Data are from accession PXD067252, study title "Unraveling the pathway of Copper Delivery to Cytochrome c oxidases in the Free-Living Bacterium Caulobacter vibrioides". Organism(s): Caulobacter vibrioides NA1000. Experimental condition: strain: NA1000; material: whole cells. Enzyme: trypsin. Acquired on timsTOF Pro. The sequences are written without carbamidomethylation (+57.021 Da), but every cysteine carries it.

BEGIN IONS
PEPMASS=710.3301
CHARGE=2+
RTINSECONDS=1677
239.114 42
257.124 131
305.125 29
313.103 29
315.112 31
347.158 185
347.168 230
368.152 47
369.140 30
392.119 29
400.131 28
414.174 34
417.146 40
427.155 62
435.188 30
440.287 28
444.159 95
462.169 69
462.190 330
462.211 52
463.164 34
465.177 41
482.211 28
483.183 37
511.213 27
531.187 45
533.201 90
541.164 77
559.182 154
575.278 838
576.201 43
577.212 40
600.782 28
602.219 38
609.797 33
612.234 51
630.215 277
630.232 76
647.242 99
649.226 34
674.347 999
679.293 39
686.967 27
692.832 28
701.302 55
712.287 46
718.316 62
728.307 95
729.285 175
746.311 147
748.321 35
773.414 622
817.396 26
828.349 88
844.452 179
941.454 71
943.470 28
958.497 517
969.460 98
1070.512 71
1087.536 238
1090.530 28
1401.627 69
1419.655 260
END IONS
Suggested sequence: GGSMENAVVIDGDR (0.99)
Mods: none; Matched intensity: 74%; From protein: UDP-3-O-acyl-N-acetylglucosamine deacetylase (lpxC, A0A0H3C9F2); Position in protein: 212-225; Protein's organism: Caulobacter vibrioides; Order not fixed by the main ion series: G1-S3, G12-R14
What each peak is: 674.347 = y6, 575.278 = y5, 773.414 = y7, 958.497 = y9, 462.190 = y4, 630.215 = b7-NH3, 1419.655 = parent, 1087.536 = y10, 347.168 = y3, 844.452 = y8, 729.285 = b8-NH3, 559.182 = b6-NH3, 746.311 = b8, 647.242 = b7, 728.307 = b8-H2O, 444.159 = b5-H2O, 828.349 = b9-NH3, 1070.512 = y10-NH3, 462.169 = b5, 718.316 = a8, 576.201 = b6, 609.797 = y11(2+), 315.112 = b4-H2O, 600.782 = y11-H2O(2+)